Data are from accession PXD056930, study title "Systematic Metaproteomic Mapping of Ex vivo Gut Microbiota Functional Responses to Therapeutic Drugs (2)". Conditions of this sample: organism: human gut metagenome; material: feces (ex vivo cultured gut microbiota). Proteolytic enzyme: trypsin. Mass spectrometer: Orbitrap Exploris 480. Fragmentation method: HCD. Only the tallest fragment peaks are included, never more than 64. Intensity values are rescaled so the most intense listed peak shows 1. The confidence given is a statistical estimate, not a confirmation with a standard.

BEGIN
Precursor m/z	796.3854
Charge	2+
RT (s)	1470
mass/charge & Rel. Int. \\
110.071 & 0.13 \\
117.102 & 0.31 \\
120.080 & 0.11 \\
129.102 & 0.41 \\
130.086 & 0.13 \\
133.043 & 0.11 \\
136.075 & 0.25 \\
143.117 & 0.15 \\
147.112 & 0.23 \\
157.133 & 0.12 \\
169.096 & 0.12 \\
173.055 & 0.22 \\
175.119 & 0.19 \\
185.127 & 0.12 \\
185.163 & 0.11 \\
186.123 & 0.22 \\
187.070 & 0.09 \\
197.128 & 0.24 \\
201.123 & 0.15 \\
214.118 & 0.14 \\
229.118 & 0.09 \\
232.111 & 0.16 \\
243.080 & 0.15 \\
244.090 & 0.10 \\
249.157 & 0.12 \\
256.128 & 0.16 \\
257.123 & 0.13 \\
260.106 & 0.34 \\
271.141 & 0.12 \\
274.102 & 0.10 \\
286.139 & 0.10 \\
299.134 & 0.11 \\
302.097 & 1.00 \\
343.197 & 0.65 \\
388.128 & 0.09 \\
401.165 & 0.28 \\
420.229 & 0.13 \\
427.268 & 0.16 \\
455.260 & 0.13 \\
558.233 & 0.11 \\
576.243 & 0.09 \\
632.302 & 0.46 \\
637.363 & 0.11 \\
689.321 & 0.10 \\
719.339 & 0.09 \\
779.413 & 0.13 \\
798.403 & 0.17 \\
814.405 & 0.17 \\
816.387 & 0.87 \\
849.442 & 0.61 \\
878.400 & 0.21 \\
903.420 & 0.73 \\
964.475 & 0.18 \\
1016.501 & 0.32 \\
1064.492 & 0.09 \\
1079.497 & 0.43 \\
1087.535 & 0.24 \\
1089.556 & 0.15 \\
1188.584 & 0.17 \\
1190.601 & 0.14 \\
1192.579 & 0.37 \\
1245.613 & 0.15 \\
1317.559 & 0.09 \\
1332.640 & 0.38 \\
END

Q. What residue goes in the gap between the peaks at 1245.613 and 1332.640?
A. For a gap of 87.027, the match is serine (S), with residue mass 87.032.

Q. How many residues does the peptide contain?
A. It contains 15 residues.

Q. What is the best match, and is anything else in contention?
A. VC(+57.02)SGTALSPSPDC(+57.02)LK (prob. 90%)

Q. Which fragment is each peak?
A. y(1)-H2O (129.102), y(1)-NH3 (130.086), immonium C(cam) (133.043), y(1) (147.112), a(2) (232.111), b(2) (260.106), internal GTAL (343.197), y(3) (420.229), b(6)-H2O (558.233), b(6) (576.243), y(5) (632.302), b(7) (689.321), y(6) (719.339), y(7) (816.387), y(8) (903.420), y(9) (1016.501), y(10) (1087.535), y(11) (1188.584), y(12) (1245.613), y(13) (1332.640)

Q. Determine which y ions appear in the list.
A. y1, y3, y5, y6, y7, y8, y9, y10, y11, y12 and y13.